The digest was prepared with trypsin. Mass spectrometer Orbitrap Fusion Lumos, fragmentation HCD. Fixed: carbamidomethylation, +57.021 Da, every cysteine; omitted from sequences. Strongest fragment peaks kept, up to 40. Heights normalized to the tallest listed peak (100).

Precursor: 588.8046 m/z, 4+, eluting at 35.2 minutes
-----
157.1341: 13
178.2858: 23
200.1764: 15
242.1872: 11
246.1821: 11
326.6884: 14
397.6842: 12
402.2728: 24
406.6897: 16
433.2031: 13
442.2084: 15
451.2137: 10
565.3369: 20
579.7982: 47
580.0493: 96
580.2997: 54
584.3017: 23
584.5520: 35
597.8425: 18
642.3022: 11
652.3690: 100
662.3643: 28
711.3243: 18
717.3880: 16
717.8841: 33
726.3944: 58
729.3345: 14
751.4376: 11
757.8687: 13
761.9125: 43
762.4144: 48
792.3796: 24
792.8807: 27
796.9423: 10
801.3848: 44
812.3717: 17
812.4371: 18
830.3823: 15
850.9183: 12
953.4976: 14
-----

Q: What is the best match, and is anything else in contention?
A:
#1 VFHGGSGSTAQEIKDSVSYGVVK	99%

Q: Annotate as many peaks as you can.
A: 242.1872 is int IK, 246.1821 is y(2), 326.6884 is y(6) 2+, 402.2728 is y(4), 406.6897 is b(9)-H2O 2+, 442.2084 is b(10)-H2O 2+, 451.2137 is b(10) 2+, 565.3369 is y(5), 584.3017 is prec-H2O 4+, 584.5520 is prec-NH3 4+, 597.8425 is y(11) 2+, 642.3022 is b(7), 652.3690 is y(6), 662.3643 is y(12) 2+, 711.3243 is b(8)-H2O, 717.3880 is y(13)-H2O 2+, 717.8841 is y(13)-NH3 2+, 726.3944 is y(13) 2+, 729.3345 is b(8), 751.4376 is y(7), 757.8687 is b(15) 2+, 761.9125 is y(14) 2+, 762.4144 is y(14) 2+ isotope, 792.3796 is b(16)-H2O 2+, 792.8807 is b(16)-H2O 2+ isotope, 801.3848 is b(16) 2+, 812.3717 is b(9)-H2O, 812.4371 is y(15) 2+, 830.3823 is b(9), 850.9183 is b(17) 2+, 953.4976 is y(9)

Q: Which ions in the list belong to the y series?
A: y2, y4, y5, y6, y7, y9, y11, y12, y13, y14 and y15.

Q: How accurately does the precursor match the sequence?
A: The mass error is +5.8 ppm, as the calculated m/z is 588.8012.

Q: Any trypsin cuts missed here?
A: Yes; the enzyme missed 1, after K14.